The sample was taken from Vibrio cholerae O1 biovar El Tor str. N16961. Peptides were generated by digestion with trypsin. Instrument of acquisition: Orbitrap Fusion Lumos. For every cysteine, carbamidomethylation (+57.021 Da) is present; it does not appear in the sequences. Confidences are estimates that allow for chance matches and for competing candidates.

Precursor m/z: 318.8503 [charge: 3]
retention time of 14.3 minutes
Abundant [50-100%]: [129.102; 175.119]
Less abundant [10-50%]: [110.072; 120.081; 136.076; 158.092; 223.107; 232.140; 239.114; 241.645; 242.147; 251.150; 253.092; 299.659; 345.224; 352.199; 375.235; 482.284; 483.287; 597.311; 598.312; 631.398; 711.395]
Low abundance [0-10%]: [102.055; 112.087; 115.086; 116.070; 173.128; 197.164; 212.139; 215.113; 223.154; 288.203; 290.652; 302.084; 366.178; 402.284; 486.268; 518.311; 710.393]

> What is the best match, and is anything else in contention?
THLVESIR 98%

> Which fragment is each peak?
- y1, 175.119
- y2, 288.203
- y3, 375.235
- b2, 239.114
- b3, 352.199
- y1-NH3, 158.092
- y4-H2O, 486.268
- immonium E, 102.055
- immonium H, 110.072
- immonium R-NH3, 112.087
Likely co-fragmented peptide: LKLDHLGR [z=3] - y2 232.140, y3 345.224, y4 482.284, y5 597.311, y6 710.393